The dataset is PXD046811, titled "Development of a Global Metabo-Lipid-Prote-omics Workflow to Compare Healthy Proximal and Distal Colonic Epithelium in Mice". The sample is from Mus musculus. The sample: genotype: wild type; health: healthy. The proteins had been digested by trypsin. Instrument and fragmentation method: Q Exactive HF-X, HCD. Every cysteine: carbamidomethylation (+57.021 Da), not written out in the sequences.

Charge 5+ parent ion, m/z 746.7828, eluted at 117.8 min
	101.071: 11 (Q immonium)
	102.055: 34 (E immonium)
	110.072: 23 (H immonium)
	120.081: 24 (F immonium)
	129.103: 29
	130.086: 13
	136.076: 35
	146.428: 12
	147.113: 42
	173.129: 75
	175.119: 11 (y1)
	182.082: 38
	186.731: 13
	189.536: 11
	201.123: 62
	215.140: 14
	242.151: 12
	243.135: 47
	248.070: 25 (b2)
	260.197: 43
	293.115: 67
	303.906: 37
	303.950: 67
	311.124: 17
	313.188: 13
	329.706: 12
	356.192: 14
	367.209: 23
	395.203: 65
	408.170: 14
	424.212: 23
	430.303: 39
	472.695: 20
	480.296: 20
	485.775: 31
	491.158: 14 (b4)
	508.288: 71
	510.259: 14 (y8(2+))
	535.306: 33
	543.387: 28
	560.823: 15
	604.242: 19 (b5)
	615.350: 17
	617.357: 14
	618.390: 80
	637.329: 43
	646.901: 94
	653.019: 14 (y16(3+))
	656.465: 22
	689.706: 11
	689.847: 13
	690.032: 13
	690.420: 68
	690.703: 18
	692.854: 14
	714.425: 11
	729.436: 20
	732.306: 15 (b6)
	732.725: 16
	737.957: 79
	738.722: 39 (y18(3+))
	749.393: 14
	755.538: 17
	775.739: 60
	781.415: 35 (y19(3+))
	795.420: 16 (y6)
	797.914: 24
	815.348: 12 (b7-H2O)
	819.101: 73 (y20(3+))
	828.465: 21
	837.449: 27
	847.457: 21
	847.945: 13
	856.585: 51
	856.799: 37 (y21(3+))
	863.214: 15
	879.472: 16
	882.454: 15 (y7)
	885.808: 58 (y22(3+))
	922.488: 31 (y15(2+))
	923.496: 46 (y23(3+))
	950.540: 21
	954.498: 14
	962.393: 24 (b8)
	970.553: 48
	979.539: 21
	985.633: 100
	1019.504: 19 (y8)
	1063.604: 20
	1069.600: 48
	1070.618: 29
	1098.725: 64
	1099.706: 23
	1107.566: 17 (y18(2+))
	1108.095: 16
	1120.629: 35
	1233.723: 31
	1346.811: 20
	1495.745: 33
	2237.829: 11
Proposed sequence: SCQDLQTEISILQEQISHLQFVIHSQHQNLR [0.99]
Mods: only the fixed ones
Precursor error: +2.2 ppm
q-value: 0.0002
Species: Mus musculus
Precursor neutral mass: 3728.878 Da